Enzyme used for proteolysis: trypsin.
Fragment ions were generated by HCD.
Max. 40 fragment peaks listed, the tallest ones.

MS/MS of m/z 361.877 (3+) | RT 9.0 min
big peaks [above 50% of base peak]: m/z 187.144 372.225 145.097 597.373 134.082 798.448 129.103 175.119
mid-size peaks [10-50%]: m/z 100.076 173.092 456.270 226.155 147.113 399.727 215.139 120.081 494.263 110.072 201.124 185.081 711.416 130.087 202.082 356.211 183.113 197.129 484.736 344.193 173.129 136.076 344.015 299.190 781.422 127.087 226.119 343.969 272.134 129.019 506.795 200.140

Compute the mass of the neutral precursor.
First m/z − 1.00728, then × 3: 1082.609 Da.

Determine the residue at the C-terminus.
Lysine, symbol K.

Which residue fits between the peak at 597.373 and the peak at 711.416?
That is a gap of 114.043, so it matches asparagine (N) (residue mass 114.043).

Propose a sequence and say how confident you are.
ATLSNPKPQK (0.99)

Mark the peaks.
y1-H2O (129.103); y1-NH3 (130.087); a2 (145.097); y1 (147.113); b2 (173.092); int. LS-CO (173.129); int. LS-H2O (183.113); int. TL-CO (187.144); int. TL-H2O (197.129); int. LS (201.124); int. SN (202.082); int. TL (215.139); int. PQ (226.119); int. PK (226.155); y5++ (299.190); y6++ (356.211); y3 (372.225); y7++ (399.727); y8++ (456.270); y9++ (506.795); y5 (597.373); y6 (711.416); y7-NH3 (781.422); y7 (798.448)

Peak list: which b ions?
b2.